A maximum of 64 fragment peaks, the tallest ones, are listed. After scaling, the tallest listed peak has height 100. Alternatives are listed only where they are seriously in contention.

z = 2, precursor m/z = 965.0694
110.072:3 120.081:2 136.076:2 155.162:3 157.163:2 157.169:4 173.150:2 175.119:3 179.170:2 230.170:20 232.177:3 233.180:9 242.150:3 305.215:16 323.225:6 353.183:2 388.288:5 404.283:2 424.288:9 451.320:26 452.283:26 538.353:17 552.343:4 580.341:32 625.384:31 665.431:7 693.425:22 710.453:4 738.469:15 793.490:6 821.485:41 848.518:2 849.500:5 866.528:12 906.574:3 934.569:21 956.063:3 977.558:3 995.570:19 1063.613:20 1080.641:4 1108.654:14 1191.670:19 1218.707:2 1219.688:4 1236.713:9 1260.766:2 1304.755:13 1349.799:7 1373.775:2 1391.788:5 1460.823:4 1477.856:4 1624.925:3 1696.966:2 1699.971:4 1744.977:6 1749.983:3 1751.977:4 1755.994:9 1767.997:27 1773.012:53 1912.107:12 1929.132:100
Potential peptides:
#1 (+304.21)-FQLQIEQLSSK(+304.21) [99%]
Elemental formula: C75[13C]14H147N17[15N]4O25 | Monoisotopic mass: 1928.1228 Da | Intensity explained: 72% | Bonds covered: 10 of 10 | Protein match: Mitochondrial thiamine pyrophosphate carrier (SLC25A19, A0A9F2R2L8) | Neutral mass: 1928.124 Da
Peak assignments: y1 at 451.32, y2 at 538.35, y3 at 625.38, y4 at 738.47, y5 at 866.53, y6 at 995.57, y7 at 1108.65, y8 at 1236.71, y9 at 1349.80, y10 at 1477.86, b1 at 452.28, b2 at 580.34, b3 at 693.43, b4 at 821.49, b5 at 934.57, b6 at 1063.61, b7 at 1191.67, b8 at 1304.76, b9 at 1391.79, y5-H2O at 848.52, y5-NH3 at 849.50, y6-H2O at 977.56, y8-H2O at 1218.71, y8-NH3 at 1219.69, b9-H2O at 1373.78, a1 at 424.29, a2 at 552.34, a3 at 665.43, a4 at 793.49, a5 at 906.57, precursor-H2O^2 at 956.06, precursor at 1929.13, internal-QL at 242.15, imm F at 120.08, whole tag at 305.22

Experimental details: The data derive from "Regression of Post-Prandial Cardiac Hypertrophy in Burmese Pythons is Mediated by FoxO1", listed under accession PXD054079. The sample is from Python bivittatus. Sample conditions: material: heart ventricle tissue; mixed: pooled feeding timepoints (TMT multiplex). Protease used: trypsin. The instrument in this experiment was Q Exactive HF-X. These are deconvoluted peaks, so an ion of higher charge, the precursor included, can appear at its 1+ m/z.